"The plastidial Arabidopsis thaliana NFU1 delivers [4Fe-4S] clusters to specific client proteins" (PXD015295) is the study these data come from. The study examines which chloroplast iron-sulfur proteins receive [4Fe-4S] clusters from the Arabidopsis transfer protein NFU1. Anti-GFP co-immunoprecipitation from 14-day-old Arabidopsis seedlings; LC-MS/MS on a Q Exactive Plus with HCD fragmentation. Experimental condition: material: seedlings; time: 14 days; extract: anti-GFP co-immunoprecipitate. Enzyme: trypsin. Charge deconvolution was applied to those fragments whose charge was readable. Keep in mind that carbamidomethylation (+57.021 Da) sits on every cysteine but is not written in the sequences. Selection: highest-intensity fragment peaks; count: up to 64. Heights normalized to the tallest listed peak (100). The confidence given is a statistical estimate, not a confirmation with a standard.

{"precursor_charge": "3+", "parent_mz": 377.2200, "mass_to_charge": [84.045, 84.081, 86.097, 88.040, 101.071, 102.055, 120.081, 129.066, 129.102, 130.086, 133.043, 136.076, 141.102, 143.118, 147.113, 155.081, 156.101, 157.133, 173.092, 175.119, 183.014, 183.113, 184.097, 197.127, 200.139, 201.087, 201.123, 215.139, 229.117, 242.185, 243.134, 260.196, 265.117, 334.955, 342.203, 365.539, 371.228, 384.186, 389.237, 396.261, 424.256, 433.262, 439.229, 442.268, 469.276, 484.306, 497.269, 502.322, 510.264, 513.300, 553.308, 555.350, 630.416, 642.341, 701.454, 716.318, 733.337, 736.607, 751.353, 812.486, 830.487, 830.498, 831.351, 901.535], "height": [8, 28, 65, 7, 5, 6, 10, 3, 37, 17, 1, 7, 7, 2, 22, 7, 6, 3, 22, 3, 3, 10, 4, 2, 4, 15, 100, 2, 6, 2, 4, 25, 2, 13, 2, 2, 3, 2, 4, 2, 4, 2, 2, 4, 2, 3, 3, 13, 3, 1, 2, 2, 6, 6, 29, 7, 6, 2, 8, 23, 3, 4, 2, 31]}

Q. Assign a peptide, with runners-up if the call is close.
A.
* DLAEAKLEIK | firm, 99%

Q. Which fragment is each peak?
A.
147.113 y1
260.196 y2
389.237 y3
502.322 y4
630.416 y5
701.454 y6
830.498 y7
901.535 y8
229.117 b2
129.102 y1-H2O
130.086 y1-NH3
242.185 y2-H2O
371.228 y3-H2O
812.486 y7-H2O
442.268 y8-H2O++
88.040 a1
201.123 a2
173.092 int(AE-CO)
200.139 int(AK)
201.087 int(AE)
215.139 int(LE-CO)
243.134 int(LE)
84.045 immonium E-H2O
84.081 immonium K-NH3
86.097 immonium L/I
102.055 immonium E

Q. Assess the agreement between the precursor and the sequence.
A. With a calculated m/z of 377.2203, the error comes to -0.8 ppm.

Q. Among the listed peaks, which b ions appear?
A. b2.

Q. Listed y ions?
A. y1, y2, y3, y4, y5, y6, y7 and y8.